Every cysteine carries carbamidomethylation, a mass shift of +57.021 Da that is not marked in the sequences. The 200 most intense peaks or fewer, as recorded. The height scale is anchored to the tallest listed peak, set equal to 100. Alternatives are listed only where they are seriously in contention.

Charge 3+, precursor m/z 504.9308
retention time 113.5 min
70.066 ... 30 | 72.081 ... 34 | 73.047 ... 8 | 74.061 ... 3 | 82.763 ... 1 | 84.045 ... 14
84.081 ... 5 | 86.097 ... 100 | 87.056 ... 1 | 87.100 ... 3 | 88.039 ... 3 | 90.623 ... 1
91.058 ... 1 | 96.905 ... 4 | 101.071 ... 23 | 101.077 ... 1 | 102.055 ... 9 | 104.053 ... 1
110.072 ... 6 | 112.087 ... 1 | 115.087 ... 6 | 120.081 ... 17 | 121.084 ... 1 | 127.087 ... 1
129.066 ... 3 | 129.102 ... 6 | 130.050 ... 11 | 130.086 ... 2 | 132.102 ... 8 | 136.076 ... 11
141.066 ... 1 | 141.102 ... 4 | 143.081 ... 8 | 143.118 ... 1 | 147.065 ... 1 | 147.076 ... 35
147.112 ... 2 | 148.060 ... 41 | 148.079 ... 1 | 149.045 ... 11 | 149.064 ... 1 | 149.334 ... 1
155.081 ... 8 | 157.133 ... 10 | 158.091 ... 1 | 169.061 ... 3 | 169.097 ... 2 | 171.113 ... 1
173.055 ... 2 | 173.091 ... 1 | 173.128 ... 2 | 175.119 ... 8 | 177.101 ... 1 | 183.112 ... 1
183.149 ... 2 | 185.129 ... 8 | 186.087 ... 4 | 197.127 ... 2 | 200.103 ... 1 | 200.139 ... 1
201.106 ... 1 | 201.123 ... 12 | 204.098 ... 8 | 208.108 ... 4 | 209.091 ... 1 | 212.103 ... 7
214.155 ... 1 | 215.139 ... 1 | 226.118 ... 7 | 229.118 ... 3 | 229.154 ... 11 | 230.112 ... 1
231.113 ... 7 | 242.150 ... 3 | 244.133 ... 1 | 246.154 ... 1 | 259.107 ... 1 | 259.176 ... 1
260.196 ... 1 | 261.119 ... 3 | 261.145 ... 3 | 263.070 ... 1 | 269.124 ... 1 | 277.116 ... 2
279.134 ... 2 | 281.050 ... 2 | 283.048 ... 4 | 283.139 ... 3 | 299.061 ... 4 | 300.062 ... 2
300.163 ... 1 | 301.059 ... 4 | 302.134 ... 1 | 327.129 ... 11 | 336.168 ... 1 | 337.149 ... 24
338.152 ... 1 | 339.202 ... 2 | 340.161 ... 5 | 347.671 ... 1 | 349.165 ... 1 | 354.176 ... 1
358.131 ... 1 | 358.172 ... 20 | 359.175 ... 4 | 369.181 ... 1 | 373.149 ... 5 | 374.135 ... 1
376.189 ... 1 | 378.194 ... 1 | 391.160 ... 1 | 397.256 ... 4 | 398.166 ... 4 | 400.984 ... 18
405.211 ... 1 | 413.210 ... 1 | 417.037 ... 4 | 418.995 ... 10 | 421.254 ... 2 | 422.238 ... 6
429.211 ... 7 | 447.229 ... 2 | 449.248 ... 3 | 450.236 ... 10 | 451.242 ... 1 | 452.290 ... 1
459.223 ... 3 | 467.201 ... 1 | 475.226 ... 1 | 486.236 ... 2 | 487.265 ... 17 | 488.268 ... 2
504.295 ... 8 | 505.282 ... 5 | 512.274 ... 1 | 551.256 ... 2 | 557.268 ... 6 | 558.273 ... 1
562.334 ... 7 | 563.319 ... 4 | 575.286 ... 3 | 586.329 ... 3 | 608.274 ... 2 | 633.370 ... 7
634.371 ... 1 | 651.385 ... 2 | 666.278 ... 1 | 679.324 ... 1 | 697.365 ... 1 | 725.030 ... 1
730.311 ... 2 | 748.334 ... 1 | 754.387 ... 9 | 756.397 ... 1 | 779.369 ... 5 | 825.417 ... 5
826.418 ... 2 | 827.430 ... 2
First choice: QFDIALAGGQDHLK, 90%
Mods: none; Molecular formula: C67H105N19O21; Theoretical neutral mass: 1511.7732 Da; Bonds covered: 9 of 13; Observed mass: 1511.771 Da; Stretches of unproven order: Q1-D3, I4-A5, G9-Q10
Identified fragments: y1 2+ = 74.061, Imm-Q-NH3 = 84.045, Imm-K-NH3 = 84.081, Imm-L/I = 86.097, Imm-L/I isotope = 87.100, Imm-D = 88.039, a1 = 101.071, Imm-H = 110.072, Imm-F = 120.081, Imm-F isotope = 121.084, y1-H2O = 129.102, y1-NH3 = 130.086, y1 = 147.112, int AGG = 186.087, int LAG = 242.150, b2-NH3 = 259.107, y2 = 260.196, y7-NH3 2+ = 369.181, b3-H2O = 373.149, b3-NH3 = 374.135, int FDI = 376.189, b3 = 391.160, y3 = 397.256, y8 2+ = 413.210, b4-H2O = 486.236, y4 = 512.274, b5-H2O = 557.268, b5-H2O isotope = 558.273, b5 = 575.286, y6 = 697.365, y7 = 754.387, y8 = 825.417, y8 isotope = 826.418

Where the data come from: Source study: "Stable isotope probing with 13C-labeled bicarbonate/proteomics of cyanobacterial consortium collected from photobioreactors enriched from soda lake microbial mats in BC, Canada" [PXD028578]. The sample originates from Phormidium sp. OSCR. Sample details: material: cell pellet; treatment: 13C-bicarbonate (2% 13C); setting: stirred photobioreactor, 16:8 h light:dark. Peptides were produced with trypsin as the protease. Peptides were fragmented with HCD and the spectra were recorded on Q Exactive.